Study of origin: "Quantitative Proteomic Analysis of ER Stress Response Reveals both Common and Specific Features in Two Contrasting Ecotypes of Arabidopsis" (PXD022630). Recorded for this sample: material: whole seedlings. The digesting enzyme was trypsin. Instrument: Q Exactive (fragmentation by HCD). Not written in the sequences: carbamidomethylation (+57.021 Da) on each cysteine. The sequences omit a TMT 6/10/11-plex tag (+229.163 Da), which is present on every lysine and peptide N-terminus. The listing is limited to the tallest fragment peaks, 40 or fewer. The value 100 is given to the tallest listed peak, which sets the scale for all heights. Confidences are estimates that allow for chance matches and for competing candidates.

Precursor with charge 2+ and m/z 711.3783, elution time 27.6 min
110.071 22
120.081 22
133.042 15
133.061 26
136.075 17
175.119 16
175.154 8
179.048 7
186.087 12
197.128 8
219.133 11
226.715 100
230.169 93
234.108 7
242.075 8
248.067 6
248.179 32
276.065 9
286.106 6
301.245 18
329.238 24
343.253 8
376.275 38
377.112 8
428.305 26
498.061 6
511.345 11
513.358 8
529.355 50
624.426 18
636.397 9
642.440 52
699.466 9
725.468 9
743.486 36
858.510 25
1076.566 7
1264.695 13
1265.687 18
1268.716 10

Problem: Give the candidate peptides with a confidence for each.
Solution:
1) VVTITDCGQLS, 0.99

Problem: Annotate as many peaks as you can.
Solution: 219.133 is y2, 329.238 is b1, 428.305 is b2, 529.355 is b3, 642.440 is b4, 743.486 is b5, 858.510 is b6, 511.345 is b3-H2O, 624.426 is b4-H2O, 725.468 is b5-H2O, 301.245 is a1, 377.112 is internal TDC, 133.042 is imm(C(cam)), 230.169 is tag ion

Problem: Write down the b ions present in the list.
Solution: b1, b2, b3, b4, b5 and b6.

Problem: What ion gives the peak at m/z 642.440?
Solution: m/z 642.440: b4, the first 4 residues (VVTI), charge 1+.

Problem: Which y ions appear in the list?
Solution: y2.